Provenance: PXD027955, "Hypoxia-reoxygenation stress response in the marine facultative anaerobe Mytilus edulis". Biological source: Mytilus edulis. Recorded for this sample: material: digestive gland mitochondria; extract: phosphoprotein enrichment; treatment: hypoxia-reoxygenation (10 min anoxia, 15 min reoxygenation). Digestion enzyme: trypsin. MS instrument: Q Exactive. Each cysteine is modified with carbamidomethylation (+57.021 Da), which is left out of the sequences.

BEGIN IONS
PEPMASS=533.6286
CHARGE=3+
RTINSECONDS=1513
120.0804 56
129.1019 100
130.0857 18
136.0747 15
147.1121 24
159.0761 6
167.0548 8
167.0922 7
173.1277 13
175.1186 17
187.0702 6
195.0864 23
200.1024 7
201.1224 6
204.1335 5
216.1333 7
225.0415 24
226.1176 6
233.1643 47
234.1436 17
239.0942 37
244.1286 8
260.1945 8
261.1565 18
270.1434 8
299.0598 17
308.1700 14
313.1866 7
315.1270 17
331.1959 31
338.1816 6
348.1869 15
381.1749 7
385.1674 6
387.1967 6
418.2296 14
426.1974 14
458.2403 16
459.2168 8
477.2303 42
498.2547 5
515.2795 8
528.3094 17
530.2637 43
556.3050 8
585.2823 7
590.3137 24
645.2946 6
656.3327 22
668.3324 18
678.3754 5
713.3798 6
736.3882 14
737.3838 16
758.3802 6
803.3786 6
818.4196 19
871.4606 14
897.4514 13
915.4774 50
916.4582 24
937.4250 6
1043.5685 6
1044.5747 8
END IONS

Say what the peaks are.
147.1121 = y(1), 234.1436 = y(2), 331.1959 = y(3), 418.2296 = y(4), 818.4196 = y(8), 915.4774 = y(9), 458.2403 = y(9)(2+), 1043.5685 = y(10), 678.3754 = y(13)(2+), 244.1286 = b(2), 556.3050 = b(5), 129.1019 = y(1)-H2O, 130.0857 = y(1)-NH3, 313.1866 = y(3)-H2O, 226.1176 = b(2)-H2O, 426.1974 = b(4)-NH3, 270.1434 = b(5)-NH3(2+), 216.1333 = a(2), 528.3094 = a(5), 315.1270 = int. DAQ, 385.1674 = int. PGTE, 498.2547 = int. PGTEI, 585.2823 = int. PGTEIS, 1044.5747 = y(10) isotope

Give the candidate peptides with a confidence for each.
KDAQIKPGTEISPSK, firm, 99%

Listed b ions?
b2 and b5.

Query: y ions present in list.
y1, y2, y3, y4, y8, y9, y10 and y13.

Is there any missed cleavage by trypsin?
Cleavage was missed after K1, for a total of 1.

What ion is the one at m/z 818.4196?
That's y(8) at m/z 818.4196, in other words the last 8 residues (GTEISPSK), charge 1+.